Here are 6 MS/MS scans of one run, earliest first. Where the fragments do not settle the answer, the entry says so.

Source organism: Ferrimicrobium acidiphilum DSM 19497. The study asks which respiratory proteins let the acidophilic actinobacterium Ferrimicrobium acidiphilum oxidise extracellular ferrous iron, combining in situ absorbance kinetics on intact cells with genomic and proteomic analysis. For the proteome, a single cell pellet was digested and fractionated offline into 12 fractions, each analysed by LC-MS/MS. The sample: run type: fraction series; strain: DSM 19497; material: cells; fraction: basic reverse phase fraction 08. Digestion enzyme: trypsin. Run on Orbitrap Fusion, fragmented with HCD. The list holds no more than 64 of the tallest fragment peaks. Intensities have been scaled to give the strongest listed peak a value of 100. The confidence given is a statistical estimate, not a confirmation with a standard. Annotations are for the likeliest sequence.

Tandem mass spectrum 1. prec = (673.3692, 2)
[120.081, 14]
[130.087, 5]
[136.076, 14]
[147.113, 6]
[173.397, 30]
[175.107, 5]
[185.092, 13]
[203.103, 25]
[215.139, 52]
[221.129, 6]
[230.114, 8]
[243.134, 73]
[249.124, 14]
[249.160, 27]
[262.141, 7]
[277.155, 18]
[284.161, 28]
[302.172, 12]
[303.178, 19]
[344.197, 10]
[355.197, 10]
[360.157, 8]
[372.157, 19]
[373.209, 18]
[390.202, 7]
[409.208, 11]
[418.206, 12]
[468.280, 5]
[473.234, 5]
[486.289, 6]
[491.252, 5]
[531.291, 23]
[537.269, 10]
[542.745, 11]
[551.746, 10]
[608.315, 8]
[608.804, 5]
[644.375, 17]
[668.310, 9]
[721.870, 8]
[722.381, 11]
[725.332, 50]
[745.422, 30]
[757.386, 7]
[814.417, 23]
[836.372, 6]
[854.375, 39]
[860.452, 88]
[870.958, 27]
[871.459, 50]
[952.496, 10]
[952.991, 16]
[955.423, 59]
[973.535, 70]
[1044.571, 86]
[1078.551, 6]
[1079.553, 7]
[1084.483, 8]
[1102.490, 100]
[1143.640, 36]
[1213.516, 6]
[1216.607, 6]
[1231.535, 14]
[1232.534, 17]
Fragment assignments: 303.178 (y(2) +QR), 418.206 (y(3) +N[Deamidated]), 531.291 (y(4) +I), 644.375 (y(5) +I), 745.422 (y(6) +T), 860.452 (y(7) +D), 973.535 (y(8) +L), 1044.571 (y(9) +A), 1143.640 (y(10) +V), 203.103 (b(2) +TT), 302.172 (b(3) +V), 373.209 (b(4) +A), 486.289 (b(5) +L), 185.092 (b(2)-H2O), 284.161 (b(3)-H2O), 355.197 (b(4)-H2O), 468.280 (b(5)-H2O), 175.107 (a(2))
Best candidate: TTVALDTIIN[Deamidated]QR, probability 90%; else TTVALDTIINQ[Deamidated]R, probability 10%
These differ only in where the modification sits.

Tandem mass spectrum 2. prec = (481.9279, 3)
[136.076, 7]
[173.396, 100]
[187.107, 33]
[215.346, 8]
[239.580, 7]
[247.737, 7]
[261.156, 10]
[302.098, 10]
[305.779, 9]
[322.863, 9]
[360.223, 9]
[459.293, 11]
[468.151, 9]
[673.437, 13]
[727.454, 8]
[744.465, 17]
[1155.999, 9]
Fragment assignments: 261.156 (y(2) +NK), 360.223 (y(3) +V), 459.293 (y(4) +V), 673.437 (y(6) +TL), 744.465 (y(7) +A), 187.107 (a(2)), 302.098 (int. DGE)
Best candidate: DVDGEALATLVVNK, probability 90%

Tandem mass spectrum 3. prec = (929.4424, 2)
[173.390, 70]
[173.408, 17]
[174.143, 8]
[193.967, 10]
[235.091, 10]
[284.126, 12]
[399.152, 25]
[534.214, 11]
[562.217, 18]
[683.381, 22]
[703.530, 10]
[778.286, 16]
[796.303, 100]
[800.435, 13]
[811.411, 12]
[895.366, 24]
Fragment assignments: 235.091 (y(2) +TD), 796.303 (y(7)), 895.366 (y(8) +V), 778.286 (y(7)-H2O), 683.381 (b(7)-H2O), 284.126 (int. PAD), 399.152 (int. PADD), 562.217 (int. PADDY)
Best candidate: SITSLQAVYVPADDYTD, probability 60%

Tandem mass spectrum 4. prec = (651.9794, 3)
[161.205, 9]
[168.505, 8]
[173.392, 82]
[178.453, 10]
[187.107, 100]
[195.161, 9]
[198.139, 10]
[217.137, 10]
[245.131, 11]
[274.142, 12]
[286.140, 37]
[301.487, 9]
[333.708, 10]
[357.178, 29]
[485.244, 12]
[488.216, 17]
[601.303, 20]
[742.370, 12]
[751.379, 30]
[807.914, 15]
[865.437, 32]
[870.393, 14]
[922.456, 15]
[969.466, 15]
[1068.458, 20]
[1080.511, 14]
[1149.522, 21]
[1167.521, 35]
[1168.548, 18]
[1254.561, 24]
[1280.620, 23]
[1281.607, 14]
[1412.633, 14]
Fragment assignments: 187.107 (y(2) +PA), 274.142 (y(3) +S), 1254.561 (y(12)), 286.140 (b(3) +GDL), 357.178 (b(4) +A), 488.216 (b(5) +M), 601.303 (b(6) +L)
Best candidate: GDLAMLVDENLIHGSDSPA, probability 90%

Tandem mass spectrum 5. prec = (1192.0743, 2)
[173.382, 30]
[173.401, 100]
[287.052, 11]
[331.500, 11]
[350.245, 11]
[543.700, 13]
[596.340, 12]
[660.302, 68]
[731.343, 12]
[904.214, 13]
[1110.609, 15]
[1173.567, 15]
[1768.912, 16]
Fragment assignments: 660.302 (y(7)), 731.343 (y(8) +A), 1173.567 (y(13)), 1768.912 (y(20))
Best candidate: DDVGEVPLGGTAVGTGLNAPPGFADG, probability 60%

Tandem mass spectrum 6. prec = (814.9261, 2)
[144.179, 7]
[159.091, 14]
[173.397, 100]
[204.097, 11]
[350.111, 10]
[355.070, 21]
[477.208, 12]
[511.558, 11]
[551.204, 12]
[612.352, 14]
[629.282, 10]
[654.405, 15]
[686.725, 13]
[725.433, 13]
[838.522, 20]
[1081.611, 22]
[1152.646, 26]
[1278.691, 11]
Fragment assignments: 204.097 (y(2) +AN), 477.208 (y(4) +WS), 654.405 (b(6)), 725.433 (b(7) +A), 838.522 (b(8) +L), 1081.611 (b(11) +GEG), 1152.646 (b(12) +A), 159.091 (W immonium)
Best candidate: WIGLLAALGEGAWSAN, probability 90%